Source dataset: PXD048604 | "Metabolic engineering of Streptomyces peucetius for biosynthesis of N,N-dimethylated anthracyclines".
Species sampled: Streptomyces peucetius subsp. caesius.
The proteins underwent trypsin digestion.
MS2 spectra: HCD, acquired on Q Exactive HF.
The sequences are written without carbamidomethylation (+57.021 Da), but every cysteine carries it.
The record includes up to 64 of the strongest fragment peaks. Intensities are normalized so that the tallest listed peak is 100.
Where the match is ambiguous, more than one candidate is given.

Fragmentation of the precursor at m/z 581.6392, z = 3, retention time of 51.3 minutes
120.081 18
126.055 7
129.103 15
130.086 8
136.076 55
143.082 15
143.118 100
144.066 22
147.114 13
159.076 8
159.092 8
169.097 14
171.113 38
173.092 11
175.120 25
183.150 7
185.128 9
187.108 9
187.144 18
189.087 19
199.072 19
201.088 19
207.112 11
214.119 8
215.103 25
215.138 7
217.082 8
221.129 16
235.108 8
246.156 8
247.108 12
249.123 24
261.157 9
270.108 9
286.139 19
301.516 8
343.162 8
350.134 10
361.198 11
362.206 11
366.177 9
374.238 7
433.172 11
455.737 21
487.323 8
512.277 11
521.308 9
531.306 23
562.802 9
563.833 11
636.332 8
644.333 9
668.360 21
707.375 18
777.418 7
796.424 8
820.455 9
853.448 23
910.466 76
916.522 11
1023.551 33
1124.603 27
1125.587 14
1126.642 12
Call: GIVDAYTLGGQHGLWR
Certainty: 0.99
PTMs: none | Molecular formula: C79H119N23O22 | Share of listed intensity explained: 57% | Bonds covered: 11 of 15 | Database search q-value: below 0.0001 | Residues whose order the peaks leave open: G1-I2, V3-A5, G13-L14
Labelled peaks:
- imm Y, 136.08
- a2, 143.12
- imm W, 159.09
- b2, 171.11
- y1, 175.12
- VD-CO internal, 187.11
- TL-CO internal, 187.14
- AY-CO internal, 207.11
- VD internal, 215.10
- TL internal, 215.14
- AY internal, 235.11
- VDA internal, 286.14
- DAY internal, 350.13
- y2, 361.20
- y8++, 455.74
- y9++, 512.28
- y4, 531.31
- y10++, 562.80
- y11++, 644.33
- y5, 668.36
- y6, 796.42
- y7, 853.45
- y8, 910.47
- y9, 1023.55
- y10, 1124.60
Another precursor seems to contribute: AAAEIADFLGGK [z=2] - b2 143.08, y1 147.11, b3 214.12, y3 261.16, b4 343.16, y4 374.24, y5 521.31, y6 636.33, y7 707.38, y8 820.46